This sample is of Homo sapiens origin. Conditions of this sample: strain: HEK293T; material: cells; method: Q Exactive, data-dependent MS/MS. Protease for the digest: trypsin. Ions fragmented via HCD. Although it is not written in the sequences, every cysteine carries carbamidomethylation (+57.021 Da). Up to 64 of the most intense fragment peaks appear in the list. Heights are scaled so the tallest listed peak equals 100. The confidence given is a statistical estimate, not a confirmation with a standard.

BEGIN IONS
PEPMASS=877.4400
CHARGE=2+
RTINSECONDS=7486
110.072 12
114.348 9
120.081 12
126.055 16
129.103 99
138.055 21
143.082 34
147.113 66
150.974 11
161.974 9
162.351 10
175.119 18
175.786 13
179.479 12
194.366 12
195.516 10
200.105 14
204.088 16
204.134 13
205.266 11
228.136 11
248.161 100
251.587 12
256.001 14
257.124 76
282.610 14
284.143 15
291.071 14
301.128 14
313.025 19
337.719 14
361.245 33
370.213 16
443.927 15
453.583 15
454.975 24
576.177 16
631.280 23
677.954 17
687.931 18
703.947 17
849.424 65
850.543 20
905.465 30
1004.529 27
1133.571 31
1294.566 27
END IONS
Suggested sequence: [Carbamyl]-VNLNHEVSNEDVLTK
Confidence: 99%
PTMs: carbamylation on the N-terminus; Formula: C73H120N22O28; Monoisotopic mass: 1752.8642 Da; Bonds covered: 10 of 14; Protein match: FAST kinase domain-containing protein 2, mitochondrial (FASTKD2, Q9NYY8); Protein's organism: Homo sapiens; Measured neutral mass: 1752.865 Da; Residues whose order the peaks leave open: N4-H5, S8-D11
Peak labels: imm. H (110.072); y1-H2O (129.103); b1 (143.082); y1 (147.113); internal NL (228.136); y2 (248.161); b2 (257.124); y3 (361.245); b3 (370.213); b7 (849.424); y8 (905.465); y9 (1004.529); y10 (1133.571); b11 (1294.566)